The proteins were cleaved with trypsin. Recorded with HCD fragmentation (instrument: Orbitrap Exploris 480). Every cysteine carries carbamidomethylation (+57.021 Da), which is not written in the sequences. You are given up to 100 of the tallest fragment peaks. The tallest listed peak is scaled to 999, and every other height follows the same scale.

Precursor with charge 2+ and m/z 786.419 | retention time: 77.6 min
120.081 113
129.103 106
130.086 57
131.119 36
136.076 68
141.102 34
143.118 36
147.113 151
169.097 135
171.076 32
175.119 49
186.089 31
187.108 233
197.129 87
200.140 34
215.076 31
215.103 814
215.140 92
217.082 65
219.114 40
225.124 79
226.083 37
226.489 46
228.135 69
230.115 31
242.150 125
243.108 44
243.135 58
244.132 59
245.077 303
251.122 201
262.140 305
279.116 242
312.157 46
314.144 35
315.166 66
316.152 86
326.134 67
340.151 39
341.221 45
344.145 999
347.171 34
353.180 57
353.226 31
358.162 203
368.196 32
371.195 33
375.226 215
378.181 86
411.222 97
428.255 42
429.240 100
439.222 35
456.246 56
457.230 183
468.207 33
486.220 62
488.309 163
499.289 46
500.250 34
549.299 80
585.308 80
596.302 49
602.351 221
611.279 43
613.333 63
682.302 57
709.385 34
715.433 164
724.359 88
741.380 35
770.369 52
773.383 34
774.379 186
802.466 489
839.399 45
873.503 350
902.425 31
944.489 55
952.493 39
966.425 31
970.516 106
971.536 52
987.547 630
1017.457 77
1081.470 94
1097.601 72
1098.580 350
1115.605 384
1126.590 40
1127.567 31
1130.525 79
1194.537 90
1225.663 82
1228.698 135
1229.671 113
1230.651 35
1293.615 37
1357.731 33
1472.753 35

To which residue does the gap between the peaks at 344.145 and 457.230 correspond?
The residue mass of leucine or isoleucine (L/I) is 113.084, which matches the gap of 113.085.

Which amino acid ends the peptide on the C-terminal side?
Lysine, K.

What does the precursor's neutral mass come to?
Computed: 1570.823 Da. Method: (m/z − 1.00728) × 2.

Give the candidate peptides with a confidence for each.
VDELQNASLNLLDK
Assignment confidence: high, 99%

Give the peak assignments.
129.103 y(1)-H2O, 130.086 y(1)-NH3, 147.113 y(1), 186.089 internal-NA, 187.108 a(2), 200.140 internal-LN-CO, 215.103 b(2), 215.140 internal-EL-CO, 217.082 internal-DE-CO, 225.124 internal-EL-H2O, 228.135 internal-LN, 242.150 internal-LQ, 243.108 internal-QN, 243.135 internal-EL, 244.132 y(2)-H2O, 245.077 internal-DE, 262.140 y(2), 314.144 internal-QNA, 315.166 internal-SLN, 316.152 a(3), 326.134 b(3)-H2O, 340.151 internal-DEL-H2O, 341.221 internal-LNL, 344.145 b(3), 353.180 internal-ELQ-H2O, 358.162 internal-DEL, 371.195 internal-ELQ, 375.226 y(3), 428.255 y(8)-H2O++, 439.222 b(4)-H2O, 456.246 internal-NLLD, 457.230 b(4), 486.220 internal-DELQ, 488.309 y(4), 549.299 y(10)-H2O++, 602.351 y(5), 682.302 b(6)-NH3, 715.433 y(6), 770.369 b(7), 802.466 y(7), 873.503 y(8), 970.516 y(9)-NH3, 987.547 y(9), 1097.601 y(10)-H2O, 1098.580 y(10)-NH3, 1115.605 y(10), 1228.698 y(11), 1357.731 y(12), 1472.753 y(13)

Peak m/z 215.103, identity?
m/z 215.103, ion b(2), the first 2 residues (VD), charge 1+.

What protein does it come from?
Hsp70 ATPase ssc1 (SSC1, A0ABP0ALM7, Sporothrix eucalyptigena), residues 634 to 647 (other genes whose proteins hold it: 1).

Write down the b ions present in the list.
b2, b3, b4 and b7.